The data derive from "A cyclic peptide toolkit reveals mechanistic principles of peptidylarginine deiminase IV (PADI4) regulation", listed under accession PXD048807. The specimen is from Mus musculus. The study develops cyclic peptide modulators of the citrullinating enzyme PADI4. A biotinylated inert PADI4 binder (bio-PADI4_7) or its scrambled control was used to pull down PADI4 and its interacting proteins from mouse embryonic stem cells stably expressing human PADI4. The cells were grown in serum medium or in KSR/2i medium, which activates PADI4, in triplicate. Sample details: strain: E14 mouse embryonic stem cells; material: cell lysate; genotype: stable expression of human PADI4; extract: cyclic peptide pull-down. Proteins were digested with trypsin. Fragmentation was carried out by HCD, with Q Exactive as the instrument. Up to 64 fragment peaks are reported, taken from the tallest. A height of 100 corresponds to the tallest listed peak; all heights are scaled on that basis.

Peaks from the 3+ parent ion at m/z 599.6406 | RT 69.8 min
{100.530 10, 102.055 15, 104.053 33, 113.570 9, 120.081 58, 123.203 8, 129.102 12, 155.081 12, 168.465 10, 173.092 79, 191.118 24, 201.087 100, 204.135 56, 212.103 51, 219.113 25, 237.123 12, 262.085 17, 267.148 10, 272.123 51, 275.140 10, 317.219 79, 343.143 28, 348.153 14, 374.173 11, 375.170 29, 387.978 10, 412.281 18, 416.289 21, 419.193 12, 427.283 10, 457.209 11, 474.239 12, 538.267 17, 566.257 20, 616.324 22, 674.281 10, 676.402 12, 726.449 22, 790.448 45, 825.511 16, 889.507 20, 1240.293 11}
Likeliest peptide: AQ[Deamidated]AFFPNMVNM[Oxidation]LVLGK (prob. 0.98)
Modified residues: deamidation on Q2 and oxidation on M11 | Molecular formula: C82H129N19O22S2 | Precursor error: -0.1 ppm | From protein: Protein-arginine deiminase type-4 (Padi4, Q9Z183) | Position in protein: 582-597 | Species: Mus musculus | Observed mass: 1795.900 Da | Stretches of unproven order: A1-Q2, P6-M8, M11-L12, G15-K16
Identified fragments:
104.053: imm(M)
120.081: imm(F)
129.102: y1-H2O
173.092: a2
191.118: int(AF-CO)
201.087: b2
204.135: y2
212.103: int(PN)
219.113: int(AF)
262.085: int(NM[Oxidation])
272.123: b3
317.219: y3
343.143: int(PNM)
348.153: int(Q[Deamidated]AF)
375.170: int(NM[Oxidation]L)
416.289: y4
419.193: b4
474.239: int(VNM[Oxidation]L)
538.267: a5
566.257: b5
616.324: y11²⁺
676.402: y6
726.449: y7-CH4SO
790.448: y7
889.507: y8